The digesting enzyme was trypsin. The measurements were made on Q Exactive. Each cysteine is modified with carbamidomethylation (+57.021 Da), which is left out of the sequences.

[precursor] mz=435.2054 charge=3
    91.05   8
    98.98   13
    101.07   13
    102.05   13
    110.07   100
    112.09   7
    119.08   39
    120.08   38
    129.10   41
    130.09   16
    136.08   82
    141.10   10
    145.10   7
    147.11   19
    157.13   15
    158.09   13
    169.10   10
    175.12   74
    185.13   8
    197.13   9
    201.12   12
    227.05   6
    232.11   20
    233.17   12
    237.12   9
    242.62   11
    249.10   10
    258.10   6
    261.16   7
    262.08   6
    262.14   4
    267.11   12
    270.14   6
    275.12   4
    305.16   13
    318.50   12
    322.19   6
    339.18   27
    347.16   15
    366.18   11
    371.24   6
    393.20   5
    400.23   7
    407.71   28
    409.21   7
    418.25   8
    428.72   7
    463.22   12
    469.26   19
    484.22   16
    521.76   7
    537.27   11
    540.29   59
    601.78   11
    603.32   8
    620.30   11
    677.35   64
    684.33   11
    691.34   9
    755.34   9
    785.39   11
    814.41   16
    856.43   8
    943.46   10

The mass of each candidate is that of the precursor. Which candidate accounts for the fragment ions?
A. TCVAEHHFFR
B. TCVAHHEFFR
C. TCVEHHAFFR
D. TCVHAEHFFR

C fits best. Compare the matched b and y ions: 7 for A, 7 for B, 12 for C and 7 for D.

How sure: 99%
Peak identities:
mz,ion
110.07,immonium H
175.12,y1
677.35,y5
540.29,y4
120.08,immonium F
407.71,y6^2+
339.18,y5^2+
469.26,y3
814.41,y6
102.05,immonium E
305.16,y2-17
158.09,y1-17
463.22,y7-18^2+
267.11,EH internal
366.18,AFF internal
601.78,y9^2+
943.46,y7
249.10,EH-18 internal
521.76,y8^2+
112.09,immonium R-17
322.19,y2
262.08,b2
262.14,y4-17^2+
275.12,HH internal